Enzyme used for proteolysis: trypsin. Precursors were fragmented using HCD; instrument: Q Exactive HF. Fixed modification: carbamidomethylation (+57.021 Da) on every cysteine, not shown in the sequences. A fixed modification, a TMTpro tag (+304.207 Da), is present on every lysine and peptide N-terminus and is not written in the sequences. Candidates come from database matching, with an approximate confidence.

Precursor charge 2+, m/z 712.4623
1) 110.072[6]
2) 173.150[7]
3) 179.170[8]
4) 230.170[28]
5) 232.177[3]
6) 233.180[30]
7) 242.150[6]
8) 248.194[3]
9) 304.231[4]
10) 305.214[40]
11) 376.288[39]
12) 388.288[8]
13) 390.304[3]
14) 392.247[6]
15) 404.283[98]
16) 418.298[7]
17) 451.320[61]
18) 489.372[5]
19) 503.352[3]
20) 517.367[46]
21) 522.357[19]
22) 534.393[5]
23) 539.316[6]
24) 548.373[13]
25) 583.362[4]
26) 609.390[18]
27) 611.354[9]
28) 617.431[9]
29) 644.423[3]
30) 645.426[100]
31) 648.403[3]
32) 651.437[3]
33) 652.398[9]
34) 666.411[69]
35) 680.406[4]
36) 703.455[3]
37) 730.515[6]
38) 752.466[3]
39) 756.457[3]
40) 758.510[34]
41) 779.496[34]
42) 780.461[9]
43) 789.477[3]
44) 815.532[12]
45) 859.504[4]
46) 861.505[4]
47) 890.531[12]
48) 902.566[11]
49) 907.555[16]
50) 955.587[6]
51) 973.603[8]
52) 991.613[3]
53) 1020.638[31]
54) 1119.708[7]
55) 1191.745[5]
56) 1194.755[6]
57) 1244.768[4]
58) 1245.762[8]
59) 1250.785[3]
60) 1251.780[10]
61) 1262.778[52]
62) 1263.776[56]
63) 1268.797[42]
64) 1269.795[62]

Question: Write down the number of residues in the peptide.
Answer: Residues: 8.

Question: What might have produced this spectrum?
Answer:
  VLQIGSAK	secure, 99%

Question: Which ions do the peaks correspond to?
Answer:
mz,ion
451.320,y1
522.357,y2
609.390,y3
666.411,y4
779.496,y5
907.555,y6
1020.638,y7
404.283,b1
517.367,b2
645.426,b3
758.510,b4
815.532,b5
902.566,b6
973.603,b7
648.403,y4-18
890.531,y6-17
955.587,b7-18
376.288,a1
489.372,a2
617.431,a3
730.515,a4
703.455,precursor-18^2
242.150,internal LQ
305.214,tag ion

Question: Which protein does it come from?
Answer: Tryptophan--tRNA ligase, mitochondrial (WARS2, Q9UGM6), residues 334 to 341.

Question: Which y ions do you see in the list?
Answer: y1, y2, y3, y4, y5, y6 and y7.